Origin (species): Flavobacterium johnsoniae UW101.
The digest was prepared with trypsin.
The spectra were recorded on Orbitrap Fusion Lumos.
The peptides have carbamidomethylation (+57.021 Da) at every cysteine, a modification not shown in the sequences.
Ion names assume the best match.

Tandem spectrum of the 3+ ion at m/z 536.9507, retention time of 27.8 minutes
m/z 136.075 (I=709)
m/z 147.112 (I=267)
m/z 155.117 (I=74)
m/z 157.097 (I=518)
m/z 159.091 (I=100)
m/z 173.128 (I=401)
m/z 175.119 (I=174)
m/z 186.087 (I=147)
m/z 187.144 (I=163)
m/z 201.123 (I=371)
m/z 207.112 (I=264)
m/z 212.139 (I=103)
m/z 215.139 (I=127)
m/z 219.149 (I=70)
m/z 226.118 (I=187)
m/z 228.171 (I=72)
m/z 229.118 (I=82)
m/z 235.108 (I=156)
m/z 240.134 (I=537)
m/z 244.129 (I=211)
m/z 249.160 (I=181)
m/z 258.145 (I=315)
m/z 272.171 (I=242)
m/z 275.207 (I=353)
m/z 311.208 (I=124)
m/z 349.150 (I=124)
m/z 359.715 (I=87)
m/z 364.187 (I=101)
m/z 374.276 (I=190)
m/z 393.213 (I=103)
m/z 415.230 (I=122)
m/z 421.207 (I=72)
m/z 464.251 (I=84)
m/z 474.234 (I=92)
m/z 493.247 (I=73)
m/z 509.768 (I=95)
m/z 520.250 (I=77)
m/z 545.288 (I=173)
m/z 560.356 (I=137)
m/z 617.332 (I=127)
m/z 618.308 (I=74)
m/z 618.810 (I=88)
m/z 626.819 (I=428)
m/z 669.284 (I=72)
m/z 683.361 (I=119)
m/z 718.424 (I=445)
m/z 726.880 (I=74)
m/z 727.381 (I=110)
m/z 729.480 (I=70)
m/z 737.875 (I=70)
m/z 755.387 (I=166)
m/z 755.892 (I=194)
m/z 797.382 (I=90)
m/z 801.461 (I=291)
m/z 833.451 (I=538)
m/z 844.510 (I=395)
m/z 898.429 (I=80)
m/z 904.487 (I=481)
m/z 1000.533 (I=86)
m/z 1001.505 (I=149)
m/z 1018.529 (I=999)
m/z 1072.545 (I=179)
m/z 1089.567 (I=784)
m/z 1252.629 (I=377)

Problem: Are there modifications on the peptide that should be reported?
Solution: No modifications to list.

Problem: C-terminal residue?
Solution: That is lysine (K).

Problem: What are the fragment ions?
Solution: 147.112 -> y1 +K | 275.207 -> y2 +K | 374.276 -> y3 +V | 560.356 -> y4 +W | 718.424 -> y6 +GT | 359.715 -> y6(2+) | 833.451 -> y7 +D | 904.487 -> y8 +A | 1018.529 -> y9 +N | 509.768 -> y9(2+) | 1089.567 -> y10 +A | 545.288 -> y10(2+) | 1252.629 -> y11 +Y | 626.819 -> y11(2+) | 683.361 -> y12(2+) +L | 726.880 -> y13(2+) +S | 755.387 -> y14(2+) +G | 157.097 -> b2 +VG | 244.129 -> b3 +S | 1001.505 -> y9-NH3 | 1072.545 -> y10-NH3 | 618.308 -> y11-NH3(2+) | 226.118 -> b3-H2O | 173.128 -> SL-CO internal | 186.087 -> AN internal | 201.123 -> SL internal | 207.112 -> YA-CO internal | 228.171 -> VK internal | 235.108 -> YA internal | 240.134 -> GSL-H2O internal | 258.145 -> GSL internal | 349.150 -> YAN internal | 364.187 -> SLY internal | 421.207 -> GSLY internal | 136.075 -> imm(Y) | 159.091 -> imm(W) | 618.810 -> y11-NH3(2+) iso1 | 727.381 -> y13(2+) iso1 | 755.892 -> y14(2+) iso1

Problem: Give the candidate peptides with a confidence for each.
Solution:
1) VGSLYANADGTWVKK: confident

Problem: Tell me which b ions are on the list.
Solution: b2 and b3.

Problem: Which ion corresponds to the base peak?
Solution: That peak, m/z 1018.529, is y9: the last 9 residues (NADGTWVKK), charge 1+.